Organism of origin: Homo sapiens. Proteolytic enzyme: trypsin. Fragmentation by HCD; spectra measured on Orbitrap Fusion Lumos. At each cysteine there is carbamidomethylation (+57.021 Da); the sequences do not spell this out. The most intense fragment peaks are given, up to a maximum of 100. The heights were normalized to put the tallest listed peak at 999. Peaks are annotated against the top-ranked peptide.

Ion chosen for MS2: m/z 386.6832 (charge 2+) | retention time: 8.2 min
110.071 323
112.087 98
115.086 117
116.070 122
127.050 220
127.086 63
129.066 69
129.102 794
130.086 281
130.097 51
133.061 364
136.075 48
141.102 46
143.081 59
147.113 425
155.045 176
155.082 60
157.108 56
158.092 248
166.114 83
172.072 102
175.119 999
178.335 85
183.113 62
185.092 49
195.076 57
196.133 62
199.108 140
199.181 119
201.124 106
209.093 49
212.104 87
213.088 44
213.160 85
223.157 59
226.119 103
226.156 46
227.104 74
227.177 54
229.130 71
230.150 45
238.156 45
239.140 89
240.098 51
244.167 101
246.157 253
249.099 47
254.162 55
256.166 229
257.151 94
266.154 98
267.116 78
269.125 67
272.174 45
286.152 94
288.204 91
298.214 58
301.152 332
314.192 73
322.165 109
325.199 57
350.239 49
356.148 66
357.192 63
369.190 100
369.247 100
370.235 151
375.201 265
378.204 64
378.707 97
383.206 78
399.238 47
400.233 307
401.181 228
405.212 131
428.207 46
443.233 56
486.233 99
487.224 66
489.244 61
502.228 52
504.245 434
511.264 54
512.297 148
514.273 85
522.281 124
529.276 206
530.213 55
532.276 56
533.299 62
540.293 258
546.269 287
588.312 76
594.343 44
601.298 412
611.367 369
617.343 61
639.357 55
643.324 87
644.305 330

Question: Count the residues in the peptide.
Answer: Length: 7 residues.

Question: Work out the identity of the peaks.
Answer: 112.087 = R-NH3 immonium; 155.045 = b2-NH3; 157.108 = y1-H2O; 158.092 = y1-NH3; 172.072 = b2; 175.119 = y1; 229.130 = y2-NH3; 246.157 = y2; 269.125 = b3; 301.152 = y5^2; 356.148 = internal-PEE; 357.192 = y3-H2O; 375.201 = y3; 486.233 = y4-H2O; 504.245 = y4; 601.298 = y5

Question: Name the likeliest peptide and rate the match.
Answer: GNPEEAR
Probability correct: 95%

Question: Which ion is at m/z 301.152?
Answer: mz=301.152; ion=y5^2; description=the last 5 residues (PEEAR), charge 2+

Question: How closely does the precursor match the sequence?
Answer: The theoretical m/z is 386.6828, which gives an error of +0.9 ppm.

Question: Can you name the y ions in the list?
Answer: y1, y2, y3, y4 and y5.

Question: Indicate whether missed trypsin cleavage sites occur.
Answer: Zero.